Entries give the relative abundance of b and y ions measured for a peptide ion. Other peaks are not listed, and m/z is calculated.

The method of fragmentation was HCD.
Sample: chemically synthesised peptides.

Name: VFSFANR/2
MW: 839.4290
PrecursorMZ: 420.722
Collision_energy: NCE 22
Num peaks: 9
247.144 23 b2
289.162 2 y2
297.653 1 y5++
334.176 3 b3
360.199 7 y3
371.188 4 y6++
507.267 10 y4
594.299 100 y5
741.368 16 y6

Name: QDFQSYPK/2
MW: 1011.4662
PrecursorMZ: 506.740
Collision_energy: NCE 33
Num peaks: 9
147.113 28 y1
244.093 6 b2
244.166 100 y2
391.161 7 b3
407.229 14 y3
494.261 27 y4
622.320 13 y5
769.388 15 y6
884.415 7 y7

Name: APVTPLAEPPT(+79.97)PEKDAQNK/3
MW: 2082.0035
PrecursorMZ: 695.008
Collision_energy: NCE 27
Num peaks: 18
147.113 5 y1
169.097 24 b2
261.156 3 y2
268.166 16 b3
369.213 46 b4
460.251 6 y4
465.238 15 y8++
575.278 5 y5
652.798 37 y11++
703.373 3 y6
717.319 2 y12++
752.838 11 y13++
779.430 8 b8
857.906 100 y15++
908.430 31 y16++
929.469 13 y8
957.964 14 y17++
1304.588 13 y11

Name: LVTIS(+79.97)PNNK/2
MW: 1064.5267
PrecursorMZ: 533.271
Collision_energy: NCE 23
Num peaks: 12
147.113 3 y1
213.160 47 b2
261.156 2 y2
314.207 8 b3
427.194 30 y7++
427.292 2 b4
472.251 9 y4
476.729 6 y8++
639.250 15 y5
752.334 11 y6
853.382 100 y7
952.450 5 y8

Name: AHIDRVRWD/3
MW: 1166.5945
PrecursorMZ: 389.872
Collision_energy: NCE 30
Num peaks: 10
134.045 2 y1
209.103 22 b2
320.124 1 y2
322.187 2 b3
366.201 100 y5++
423.714 10 y6++
476.225 2 y3
480.257 84 y7++
548.786 23 y8++
575.294 3 y4

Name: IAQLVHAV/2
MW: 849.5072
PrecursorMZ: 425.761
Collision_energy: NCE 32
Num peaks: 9
118.086 9 y1
185.128 28 b2
189.123 8 y2
313.187 27 b3
326.182 100 y3
425.251 21 y4
538.335 18 y5
666.393 12 y6
737.430 35 y7